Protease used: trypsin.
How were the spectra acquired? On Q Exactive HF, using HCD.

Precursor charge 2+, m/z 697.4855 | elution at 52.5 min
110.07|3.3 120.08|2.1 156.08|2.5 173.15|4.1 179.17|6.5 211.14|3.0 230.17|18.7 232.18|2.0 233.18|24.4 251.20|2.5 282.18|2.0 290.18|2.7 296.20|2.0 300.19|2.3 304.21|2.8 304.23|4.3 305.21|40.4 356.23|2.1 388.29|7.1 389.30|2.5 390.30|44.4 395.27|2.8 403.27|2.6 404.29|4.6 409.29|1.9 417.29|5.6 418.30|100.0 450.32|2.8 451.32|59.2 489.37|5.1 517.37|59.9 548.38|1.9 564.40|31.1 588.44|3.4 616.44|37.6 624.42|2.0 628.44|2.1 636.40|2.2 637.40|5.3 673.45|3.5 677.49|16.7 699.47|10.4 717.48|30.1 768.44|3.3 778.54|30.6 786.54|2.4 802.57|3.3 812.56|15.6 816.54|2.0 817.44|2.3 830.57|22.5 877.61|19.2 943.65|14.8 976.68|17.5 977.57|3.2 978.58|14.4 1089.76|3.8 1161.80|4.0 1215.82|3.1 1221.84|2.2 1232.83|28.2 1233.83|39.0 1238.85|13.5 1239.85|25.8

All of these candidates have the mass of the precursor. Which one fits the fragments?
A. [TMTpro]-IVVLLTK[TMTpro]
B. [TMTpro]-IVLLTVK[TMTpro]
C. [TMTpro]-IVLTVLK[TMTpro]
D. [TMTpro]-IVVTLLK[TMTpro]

Answer D: [TMTpro]-IVVTLLK[TMTpro]. Compare the matched b and y ions: 8 for A, 6 for B, 8 for C and 12 for D.

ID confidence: 0.90
Other candidates: [TMTpro]-IVVTILK[TMTpro] [0.05]
Peak annotations for the leading candidate: 282.18 int. VVT-H2O; 300.19 int. VVT; 305.21 whole tag; 390.30 a1; 418.30 b1; 451.32 y1; 489.37 a2; 517.37 b2; 564.40 y2; 588.44 a3; 616.44 b3; 677.49 y3; 699.47 b4-H2O; 717.48 b4; 778.54 y4; 802.57 a5; 812.56 b5-H2O; 830.57 b5; 877.61 y5; 943.65 b6; 976.68 y6